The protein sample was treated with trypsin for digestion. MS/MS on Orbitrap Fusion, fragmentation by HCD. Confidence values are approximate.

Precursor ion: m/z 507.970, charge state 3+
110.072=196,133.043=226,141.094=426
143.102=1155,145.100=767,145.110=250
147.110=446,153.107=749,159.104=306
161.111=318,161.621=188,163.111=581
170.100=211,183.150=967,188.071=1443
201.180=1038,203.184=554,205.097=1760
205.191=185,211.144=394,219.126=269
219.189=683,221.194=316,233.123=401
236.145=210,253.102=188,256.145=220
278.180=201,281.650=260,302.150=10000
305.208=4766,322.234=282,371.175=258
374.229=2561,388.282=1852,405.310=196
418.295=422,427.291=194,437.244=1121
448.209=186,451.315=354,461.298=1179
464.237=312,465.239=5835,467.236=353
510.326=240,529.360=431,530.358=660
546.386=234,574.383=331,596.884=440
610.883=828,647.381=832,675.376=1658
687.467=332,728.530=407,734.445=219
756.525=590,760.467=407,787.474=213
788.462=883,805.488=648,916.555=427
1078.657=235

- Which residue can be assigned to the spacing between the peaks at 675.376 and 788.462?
  The interval measures 113.086 and matches leucine or isoleucine (L/I), residue mass 113.084.

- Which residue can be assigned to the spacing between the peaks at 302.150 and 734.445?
  gap=432.295; residue=lysine (K) with an iTRAQ 8-plex tag; residue mass=432.300

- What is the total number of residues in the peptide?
  It has 7 residues.

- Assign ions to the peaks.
  y1 +W: 205.097
y2 +P: 302.150
y3 +K(itraq8): 734.445
b1 +(itraq8)-C(cam): 465.239
b3 +PL: 675.376
b4 +L: 788.462
b5++ +K(itraq8): 610.883
a1: 437.244
a3: 647.381
a4: 760.467
internal-PL-CO: 183.150
internal-PL: 211.144
internal-K(itraq8)P: 530.358
internal-LK(itraq8): 546.386
internal-PLLK(itraq8): 756.525
C(cam) immonium: 133.043

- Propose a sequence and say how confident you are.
  1. (itraq8)-C(cam)PLLK(itraq8)PW | 98%

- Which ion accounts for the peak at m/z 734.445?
  m/z 734.445 is y3: the last 3 residues (KPW), charge 1+.

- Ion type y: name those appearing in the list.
  y1, y2 and y3.